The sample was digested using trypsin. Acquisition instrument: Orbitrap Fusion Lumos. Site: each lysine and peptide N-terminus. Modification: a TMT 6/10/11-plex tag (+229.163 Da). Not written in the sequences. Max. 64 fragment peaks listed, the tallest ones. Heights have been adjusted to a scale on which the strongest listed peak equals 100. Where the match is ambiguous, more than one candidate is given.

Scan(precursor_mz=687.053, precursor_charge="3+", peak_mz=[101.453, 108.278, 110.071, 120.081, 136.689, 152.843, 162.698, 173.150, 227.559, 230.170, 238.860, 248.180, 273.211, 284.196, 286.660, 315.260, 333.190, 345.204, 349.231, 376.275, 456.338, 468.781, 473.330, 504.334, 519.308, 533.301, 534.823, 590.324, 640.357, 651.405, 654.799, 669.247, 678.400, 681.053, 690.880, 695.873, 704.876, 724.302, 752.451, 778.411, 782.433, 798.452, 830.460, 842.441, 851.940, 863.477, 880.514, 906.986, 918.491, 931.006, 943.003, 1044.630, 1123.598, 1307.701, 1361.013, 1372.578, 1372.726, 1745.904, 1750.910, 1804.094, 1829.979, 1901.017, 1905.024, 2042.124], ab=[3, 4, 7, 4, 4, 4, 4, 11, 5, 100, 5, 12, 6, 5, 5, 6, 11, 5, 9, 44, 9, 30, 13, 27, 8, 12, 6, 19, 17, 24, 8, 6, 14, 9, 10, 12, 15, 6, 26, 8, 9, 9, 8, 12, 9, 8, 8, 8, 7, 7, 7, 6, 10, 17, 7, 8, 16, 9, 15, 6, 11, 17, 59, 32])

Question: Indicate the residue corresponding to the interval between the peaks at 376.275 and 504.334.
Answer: The difference is 128.059, which corresponds to glutamine (Q), residue mass 128.059.

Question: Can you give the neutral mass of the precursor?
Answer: Multiplying (m/z − 1.00728) by 3 gives a neutral mass of 2058.137 Da.

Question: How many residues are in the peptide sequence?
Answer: Number of residues: 11.

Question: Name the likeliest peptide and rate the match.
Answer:
1) SFKDENQTFQK - 99%

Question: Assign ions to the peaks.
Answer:
Imm-F	120.081
intact tag	230.170
y1	376.275
b4++	468.781
y2	504.334
b5++	533.301
b6++	590.324
y3	651.405
prec-H2O+++	681.053
b8-H2O++	695.873
b8++	704.876
y4	752.451
b9++	778.411
b10++	842.441
y5-NH3	863.477
y5	880.514
y7	1123.598
b7	1307.701